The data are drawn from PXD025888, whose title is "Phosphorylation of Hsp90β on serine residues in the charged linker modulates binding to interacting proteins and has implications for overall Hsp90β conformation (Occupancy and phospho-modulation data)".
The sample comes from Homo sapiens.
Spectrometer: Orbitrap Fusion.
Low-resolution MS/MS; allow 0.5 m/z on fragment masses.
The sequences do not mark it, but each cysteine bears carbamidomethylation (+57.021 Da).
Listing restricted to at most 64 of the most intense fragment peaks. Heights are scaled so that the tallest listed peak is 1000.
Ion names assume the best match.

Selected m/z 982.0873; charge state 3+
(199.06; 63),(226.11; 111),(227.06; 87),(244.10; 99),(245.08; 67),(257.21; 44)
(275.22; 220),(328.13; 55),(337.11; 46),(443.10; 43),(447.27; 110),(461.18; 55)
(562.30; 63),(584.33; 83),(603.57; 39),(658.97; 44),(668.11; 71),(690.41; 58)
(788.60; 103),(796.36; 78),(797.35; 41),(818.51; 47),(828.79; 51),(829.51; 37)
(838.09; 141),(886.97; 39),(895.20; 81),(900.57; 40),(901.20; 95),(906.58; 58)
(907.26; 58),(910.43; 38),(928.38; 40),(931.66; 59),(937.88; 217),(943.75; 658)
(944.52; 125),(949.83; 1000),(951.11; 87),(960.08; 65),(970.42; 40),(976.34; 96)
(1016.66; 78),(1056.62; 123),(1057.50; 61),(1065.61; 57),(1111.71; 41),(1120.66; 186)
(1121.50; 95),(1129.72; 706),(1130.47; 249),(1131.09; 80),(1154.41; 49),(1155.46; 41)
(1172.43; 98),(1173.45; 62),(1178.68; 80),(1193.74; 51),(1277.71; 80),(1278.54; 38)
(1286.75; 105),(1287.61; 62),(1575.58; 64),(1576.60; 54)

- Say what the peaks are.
  y2 +KK 275.22, y4 +GD 447.27, y5 +D 562.30, y6 +K 690.41, y7 +K 818.51, y10^2+ +EEE 603.57, y15^2+ 886.97, y18^2+ +IED 1065.61, y19^2+ +E 1130.47, y20^2+ +P 1178.68, b4 461.18, b8 928.38, b10 +ED 1172.43, y2-H2O 257.21, y14-H3PO4 1575.58, y14-H3PO4^2+ 788.60, y17-H3PO4^2+ 960.08, y18-H3PO4^2+ 1016.66, y18-H2O^2+ 1056.62, y21-H3PO4^2+ 1193.74, b2-H2O 199.06, b3-H2O 328.13, b4-H2O 443.10, b10-H2O 1154.41, b23-H3PO4^2+ 1286.75, p-H3PO4^3+ 949.83, p-H2O^3+ 976.34, b10 isotope 1173.45, y14-H3PO4 isotope 1576.60

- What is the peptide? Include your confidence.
  ESEDKPEIEDVGS[Phospho]DEEEEKKDGDKK
Posterior probability: 0.99